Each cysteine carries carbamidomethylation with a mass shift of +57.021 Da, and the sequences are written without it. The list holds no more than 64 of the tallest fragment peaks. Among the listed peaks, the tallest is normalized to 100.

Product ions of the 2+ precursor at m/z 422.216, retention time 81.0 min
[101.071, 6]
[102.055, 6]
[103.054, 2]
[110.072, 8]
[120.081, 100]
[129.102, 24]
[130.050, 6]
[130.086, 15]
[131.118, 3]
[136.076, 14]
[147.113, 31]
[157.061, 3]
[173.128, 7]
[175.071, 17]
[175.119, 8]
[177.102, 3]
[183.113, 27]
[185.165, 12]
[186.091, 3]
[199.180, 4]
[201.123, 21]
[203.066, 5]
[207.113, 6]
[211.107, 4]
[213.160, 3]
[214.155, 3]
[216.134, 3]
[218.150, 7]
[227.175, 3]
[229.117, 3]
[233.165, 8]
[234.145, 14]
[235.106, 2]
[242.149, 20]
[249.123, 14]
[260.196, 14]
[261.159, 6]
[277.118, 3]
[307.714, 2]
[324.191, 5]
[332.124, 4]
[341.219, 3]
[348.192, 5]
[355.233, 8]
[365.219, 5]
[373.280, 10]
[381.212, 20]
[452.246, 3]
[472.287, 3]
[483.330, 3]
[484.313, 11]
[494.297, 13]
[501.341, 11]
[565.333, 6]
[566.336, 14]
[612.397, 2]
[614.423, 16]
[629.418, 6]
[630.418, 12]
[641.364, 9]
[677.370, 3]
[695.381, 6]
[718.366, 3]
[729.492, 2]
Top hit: DSFIFSK
Match confidence: 0.99
PTMs: none | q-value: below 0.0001 | Source protein: Mast/stem cell growth factor receptor Kit (Kit, P05532) | Location: 690-696 | Species: Mus musculus | Measured neutral mass: 842.417 Da | Order taken from the database: D1-S2
Annotation:
mz,ion
120.08,immonium F
129.10,y1-18
130.09,y1-17
147.11,y1
175.07,a2
203.07,b2
216.13,y2-18
234.15,y2
332.12,b3-18
348.19,SFI internal
381.21,y3
494.30,y4
641.36,y5

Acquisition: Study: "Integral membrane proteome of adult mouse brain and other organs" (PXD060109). Source species: Mus musculus. The sample: genotype: wild type; material: lung; extract: integral membrane fraction (carbonate-extracted); time: adult. The proteins had been digested by trypsin.